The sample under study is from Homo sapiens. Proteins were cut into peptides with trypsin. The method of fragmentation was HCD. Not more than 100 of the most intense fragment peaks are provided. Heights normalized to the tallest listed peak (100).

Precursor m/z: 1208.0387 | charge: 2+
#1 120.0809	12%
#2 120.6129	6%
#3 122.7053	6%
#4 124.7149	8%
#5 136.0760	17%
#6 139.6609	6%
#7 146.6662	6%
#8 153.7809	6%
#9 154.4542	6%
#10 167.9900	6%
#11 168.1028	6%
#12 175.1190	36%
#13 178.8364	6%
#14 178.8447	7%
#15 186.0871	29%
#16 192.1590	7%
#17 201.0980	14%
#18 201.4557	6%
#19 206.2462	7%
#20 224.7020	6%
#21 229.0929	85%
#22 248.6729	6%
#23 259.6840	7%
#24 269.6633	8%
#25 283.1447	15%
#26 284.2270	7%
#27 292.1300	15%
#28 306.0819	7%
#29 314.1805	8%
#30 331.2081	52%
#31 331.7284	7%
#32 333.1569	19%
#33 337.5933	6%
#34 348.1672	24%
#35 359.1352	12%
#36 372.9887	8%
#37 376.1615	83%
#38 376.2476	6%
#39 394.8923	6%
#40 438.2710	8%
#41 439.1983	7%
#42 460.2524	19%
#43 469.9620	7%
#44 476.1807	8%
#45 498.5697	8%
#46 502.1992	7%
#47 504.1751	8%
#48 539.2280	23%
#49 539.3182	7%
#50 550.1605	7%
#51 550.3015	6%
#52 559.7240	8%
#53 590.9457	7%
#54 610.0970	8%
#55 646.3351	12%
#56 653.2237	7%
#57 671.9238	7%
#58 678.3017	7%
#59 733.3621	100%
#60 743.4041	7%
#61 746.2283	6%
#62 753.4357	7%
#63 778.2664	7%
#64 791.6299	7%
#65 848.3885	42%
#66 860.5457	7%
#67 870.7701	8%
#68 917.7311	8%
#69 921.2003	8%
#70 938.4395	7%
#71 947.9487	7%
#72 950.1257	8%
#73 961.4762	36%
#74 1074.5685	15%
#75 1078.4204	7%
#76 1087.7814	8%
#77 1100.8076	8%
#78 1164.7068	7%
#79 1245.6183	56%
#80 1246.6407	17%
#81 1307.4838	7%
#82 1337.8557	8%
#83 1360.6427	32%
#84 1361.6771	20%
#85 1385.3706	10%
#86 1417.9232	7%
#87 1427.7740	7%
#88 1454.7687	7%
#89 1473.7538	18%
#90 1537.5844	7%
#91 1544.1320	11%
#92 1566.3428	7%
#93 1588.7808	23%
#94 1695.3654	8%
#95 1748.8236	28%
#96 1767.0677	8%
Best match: [+43.0058]-GQFYQC[+57.0215]DLDGNLLDSWEGVR (very strong)
Calculated monoisotopic mass: 2414.0597 Da
Matched intensity: 58%
Backbone bonds with an ion: 16 of 19
Observed mass: 2414.063 Da
Peak annotations:
175.1190,y1
331.2081,y3
460.2524,y4
646.3351,y5
733.3621,y6
848.3885,y7
961.4762,y8
1074.5685,y9
1245.6183,y11
1360.6427,y12
1473.7538,y13
1588.7808,y14
1748.8236,y15
229.0929,b2
376.1615,b3
539.2280,b4
314.1805,y3-NH3
359.1352,b3-NH3
201.0980,a2
348.1672,a3
292.1300,int YQ
439.1983,int QFY
504.1751,int C[+57.0215]DLD
120.0809,F immonium
136.0760,Y immonium